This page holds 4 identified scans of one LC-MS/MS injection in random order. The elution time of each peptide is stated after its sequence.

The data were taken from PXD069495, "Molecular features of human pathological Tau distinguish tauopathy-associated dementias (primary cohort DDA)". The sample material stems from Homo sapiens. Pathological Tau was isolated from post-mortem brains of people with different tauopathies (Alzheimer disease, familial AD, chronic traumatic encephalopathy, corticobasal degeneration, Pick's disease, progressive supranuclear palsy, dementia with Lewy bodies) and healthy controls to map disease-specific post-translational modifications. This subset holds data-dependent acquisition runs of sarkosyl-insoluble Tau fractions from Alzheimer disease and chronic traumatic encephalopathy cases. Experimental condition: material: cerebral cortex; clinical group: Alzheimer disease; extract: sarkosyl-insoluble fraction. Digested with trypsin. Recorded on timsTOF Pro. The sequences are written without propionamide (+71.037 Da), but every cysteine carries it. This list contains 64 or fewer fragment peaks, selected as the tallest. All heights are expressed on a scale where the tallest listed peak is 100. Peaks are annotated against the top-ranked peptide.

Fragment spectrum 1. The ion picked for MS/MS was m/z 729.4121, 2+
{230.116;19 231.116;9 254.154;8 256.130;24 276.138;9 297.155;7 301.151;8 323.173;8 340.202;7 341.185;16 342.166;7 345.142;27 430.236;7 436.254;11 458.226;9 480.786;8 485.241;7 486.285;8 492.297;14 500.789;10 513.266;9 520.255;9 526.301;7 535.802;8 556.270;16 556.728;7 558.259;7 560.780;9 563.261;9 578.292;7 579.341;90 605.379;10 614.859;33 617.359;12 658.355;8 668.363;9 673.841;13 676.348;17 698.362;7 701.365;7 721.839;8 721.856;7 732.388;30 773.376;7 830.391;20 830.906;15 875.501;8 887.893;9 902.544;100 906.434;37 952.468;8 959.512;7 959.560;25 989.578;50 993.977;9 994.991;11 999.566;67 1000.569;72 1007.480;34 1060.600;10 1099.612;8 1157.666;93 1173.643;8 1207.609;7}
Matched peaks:
- y(4), 492.297
- y(5) +L, 605.379
- y(8) +PTV, 902.544
- y(9) +S, 989.578
- y(10) +A, 1060.600
- y(11) +P, 1157.666
- y(11)++, 579.341
- y(12)++ +A, 614.859
- b(3) +TGA, 230.116
- b(4) +A, 301.151
- b(7) +PAS, 556.270
- y(9)-H2O++, 486.285
- internal-PAS, 256.130
- internal-GAAP, 297.155
Putative peptide: TGAAPASPTVLGFLR (prob. 0.99)
Eluted at 74.6 min

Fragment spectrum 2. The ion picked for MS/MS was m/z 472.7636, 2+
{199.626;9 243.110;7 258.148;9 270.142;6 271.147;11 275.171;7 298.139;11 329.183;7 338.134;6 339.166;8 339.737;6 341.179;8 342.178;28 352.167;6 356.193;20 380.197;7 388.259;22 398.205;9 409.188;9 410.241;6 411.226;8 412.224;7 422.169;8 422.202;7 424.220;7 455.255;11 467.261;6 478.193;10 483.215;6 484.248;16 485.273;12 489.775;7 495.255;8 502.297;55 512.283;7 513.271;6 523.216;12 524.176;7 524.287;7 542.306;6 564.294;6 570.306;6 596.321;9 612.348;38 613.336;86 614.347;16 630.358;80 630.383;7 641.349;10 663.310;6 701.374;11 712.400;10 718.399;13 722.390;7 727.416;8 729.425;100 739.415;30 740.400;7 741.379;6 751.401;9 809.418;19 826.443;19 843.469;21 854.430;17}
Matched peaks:
- y(2) +QK, 275.171
- y(3) +L, 388.259
- y(4) +N, 502.297
- y(5) +Q, 630.358
- y(6) +V, 729.425
- y(7) +N, 843.469
- y(2)-NH3, 258.148
- y(4)-NH3, 485.273
- y(5)-NH3, 613.336
- y(6)-NH3, 712.400
- y(7)-NH3, 826.443
- b(3)-NH3, 298.139
- internal-QN, 243.110
- internal-NVQ, 342.178
- internal-QNL, 356.193
- internal-QNLQ, 484.248
Putative peptide: TNVQNLQK (prob. 0.99)
Eluted at 35.5 min

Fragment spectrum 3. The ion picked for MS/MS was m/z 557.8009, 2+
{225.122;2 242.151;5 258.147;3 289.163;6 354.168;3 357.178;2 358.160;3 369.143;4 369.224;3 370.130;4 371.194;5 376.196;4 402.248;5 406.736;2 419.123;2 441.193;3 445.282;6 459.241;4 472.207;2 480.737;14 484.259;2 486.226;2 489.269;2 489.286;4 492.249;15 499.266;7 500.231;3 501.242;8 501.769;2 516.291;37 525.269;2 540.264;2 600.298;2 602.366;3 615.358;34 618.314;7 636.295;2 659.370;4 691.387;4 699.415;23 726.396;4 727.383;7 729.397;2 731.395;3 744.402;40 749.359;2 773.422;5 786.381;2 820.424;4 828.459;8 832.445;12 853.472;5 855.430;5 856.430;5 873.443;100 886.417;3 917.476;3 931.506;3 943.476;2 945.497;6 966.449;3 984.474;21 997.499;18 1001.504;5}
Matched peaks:
- y(2) +NR, 289.163
- y(3) +I, 402.248
- y(4) +N, 516.291
- y(5) +V, 615.358
- y(6) +E, 744.402
- y(7) +E, 873.443
- y(8) +Q, 1001.504
- b(2) +LQ, 242.151
- b(3) +E, 371.194
- y(4)-NH3, 499.266
- y(6)-H2O, 726.396
- y(6)-NH3, 727.383
- y(7)-H2O, 855.430
- y(8)-NH3, 984.474
- y(8)-H2O++, 492.249
- b(2)-NH3, 225.122
- b(3)-NH3, 354.168
- internal-EEV, 358.160
- internal-EEVN, 472.207
- y(7)-H2O iso1, 856.430
Putative peptide: LQEEVNINR (prob. 0.99)
Eluted at 27.9 min

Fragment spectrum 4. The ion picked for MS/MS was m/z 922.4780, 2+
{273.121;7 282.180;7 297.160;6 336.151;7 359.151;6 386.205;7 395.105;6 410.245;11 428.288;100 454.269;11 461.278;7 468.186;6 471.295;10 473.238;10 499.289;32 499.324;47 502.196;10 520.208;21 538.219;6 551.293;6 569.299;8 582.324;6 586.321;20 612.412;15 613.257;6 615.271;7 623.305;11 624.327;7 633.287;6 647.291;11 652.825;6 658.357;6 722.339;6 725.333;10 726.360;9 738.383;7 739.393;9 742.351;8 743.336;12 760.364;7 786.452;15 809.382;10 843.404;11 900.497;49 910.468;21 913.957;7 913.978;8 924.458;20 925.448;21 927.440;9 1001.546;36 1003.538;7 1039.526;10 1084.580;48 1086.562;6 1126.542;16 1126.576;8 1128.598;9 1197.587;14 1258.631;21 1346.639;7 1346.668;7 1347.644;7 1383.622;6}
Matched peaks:
- y(4), 428.288
- y(5) +A, 499.324
- y(6) +L, 612.412
- y(7) +C, 786.452
- y(8) +N, 900.497
- y(9) +T, 1001.546
- y(10) +T(-h2o), 1084.580
- y(11) +C, 1258.631
- y(15)++, 809.382
- b(5), 499.289
- b(6) +S, 586.321
- b(7) +C, 760.364
- b(8) +T(-h2o), 843.404
- b(4)-H2O, 410.245
- b(6)-NH3, 569.299
- b(7)-H2O, 742.351
- b(7)-NH3, 743.336
- a(5), 471.295
- p-NH3++, 913.957
- internal-SNA, 273.121
- internal-LAP, 282.180
- internal-ISNA, 386.205
Putative peptide: IISNASCT(-h2o)TNCLAPLAK (prob. 0.90)
Eluted at 56.7 min